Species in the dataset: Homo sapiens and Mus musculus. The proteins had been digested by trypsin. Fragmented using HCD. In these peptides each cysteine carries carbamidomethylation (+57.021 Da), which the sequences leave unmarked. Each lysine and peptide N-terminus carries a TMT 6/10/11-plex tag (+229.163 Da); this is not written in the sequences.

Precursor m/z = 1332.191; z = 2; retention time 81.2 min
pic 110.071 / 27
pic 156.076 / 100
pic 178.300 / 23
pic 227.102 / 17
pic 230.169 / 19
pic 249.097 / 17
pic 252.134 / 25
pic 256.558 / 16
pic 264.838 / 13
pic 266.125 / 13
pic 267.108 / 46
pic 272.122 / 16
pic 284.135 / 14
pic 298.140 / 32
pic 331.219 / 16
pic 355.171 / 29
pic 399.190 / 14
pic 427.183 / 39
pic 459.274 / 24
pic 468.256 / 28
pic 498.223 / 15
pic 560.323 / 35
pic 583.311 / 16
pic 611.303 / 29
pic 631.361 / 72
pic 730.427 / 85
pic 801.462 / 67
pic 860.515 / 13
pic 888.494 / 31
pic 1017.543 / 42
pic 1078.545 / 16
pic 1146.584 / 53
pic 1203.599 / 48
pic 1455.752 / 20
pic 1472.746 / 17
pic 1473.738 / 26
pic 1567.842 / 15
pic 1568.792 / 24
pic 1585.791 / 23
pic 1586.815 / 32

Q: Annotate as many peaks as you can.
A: 156.076 -> y1 +H; 284.135 -> y2 +Q; 355.171 -> y3 +A; 468.256 -> y4 +L; 1078.545 -> y10; 331.219 -> b1 +T; 459.274 -> b2 +Q; 560.323 -> b3 +T; 631.361 -> b4 +A; 730.427 -> b5 +V; 801.462 -> b6 +A; 888.494 -> b7 +S; 1017.543 -> b8 +E; 1146.584 -> b9 +E; 1203.599 -> b10 +G; 1472.746 -> b13 +PAT; 266.125 -> y2-H2O; 267.108 -> y2-NH3; 1568.792 -> b14-NH3; 227.102 -> internal PE; 272.122 -> internal AEA; 298.140 -> internal PEA; 427.183 -> internal PEAE; 611.303 -> internal PEAEAL; 110.071 -> H immonium; 230.169 -> whole tag; 1473.738 -> b13 M+1

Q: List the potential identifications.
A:
1) TQTAVASEEGPATLPEAEALLAQH, almost certain, 99%

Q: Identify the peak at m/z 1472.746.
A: m/z 1472.746 represents b13, namely the first 13 residues (TQTAVASEEGPAT), charge 1+.